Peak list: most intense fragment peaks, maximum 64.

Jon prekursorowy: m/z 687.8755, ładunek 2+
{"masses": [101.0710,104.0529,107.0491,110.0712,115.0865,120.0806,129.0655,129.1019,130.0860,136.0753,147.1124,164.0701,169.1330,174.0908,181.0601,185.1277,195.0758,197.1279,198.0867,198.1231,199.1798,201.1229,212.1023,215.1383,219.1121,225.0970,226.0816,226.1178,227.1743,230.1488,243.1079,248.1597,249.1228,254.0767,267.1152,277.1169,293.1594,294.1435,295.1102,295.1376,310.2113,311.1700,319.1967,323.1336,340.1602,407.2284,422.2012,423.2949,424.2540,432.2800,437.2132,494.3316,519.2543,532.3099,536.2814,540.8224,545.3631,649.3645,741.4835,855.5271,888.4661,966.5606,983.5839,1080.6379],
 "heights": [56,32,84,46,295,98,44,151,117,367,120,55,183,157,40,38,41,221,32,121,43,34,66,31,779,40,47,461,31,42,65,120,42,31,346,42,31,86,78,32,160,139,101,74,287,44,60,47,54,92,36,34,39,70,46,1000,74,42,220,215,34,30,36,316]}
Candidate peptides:
- YMPQNPVLLATK [0.99]
Elemental formula: C63H103N15O17S
Calculated mass: 1373.7377 Da
Error: -0.9 ppm
Bond coverage: 9 of 11
From protein: Probable histone-binding protein lin-53 (bma-lin-53, A0A0K0IYK4)
Protein positions: 126-137
Taxon: Brugia malayi
Neutral mass: 1373.736 Da
Order not fixed by the main ion series: Y1-M2, P6-V7
Fragment matches:
ion	m/z
y10(2+)	540.8224
int(PQ)	226.1178
Y immonium	136.0753
a2	267.1152
y10	1080.6379
int(PQN)	340.1602
int(PV)	197.1279
y7	741.4835
y8	855.5271
int(PV-CO)	169.1330
int(PVL)	310.2113
y1-H2O	129.1019
int(NPV)	311.1700
int(PQ-CO)	198.1231
y1	147.1124
y2	248.1597
y1-NH3	130.0860
y3	319.1967
y4	432.2800
b2	295.1102
y5	545.3631
y10-NH3(2+)	532.3099
int(NP)	212.1023
int(QN)	243.1079
Q immonium	101.0710
int(NPVL)	424.2540
int(PVLL)	423.2949
int(PQNPV)	536.2814
int(LL-CO)	199.1798
int(PQNPVL)	649.3645
y2-H2O	230.1488
int(LA)	185.1277
y9	983.5839
int(PQNP)	437.2132
int(PVLLA)	494.3316
M immonium	104.0529
int(LL)	227.1743
y9-NH3	966.5606

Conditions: Source species: Brugia malayi. Recorded for this sample: material: microfilariae; time: microfilariae; treatment: PNGase F deglycosylation in 18O water; extract: total tryptic peptides (no enrichment). The digesting enzyme was trypsin. Run on Q Exactive, fragmented with HCD.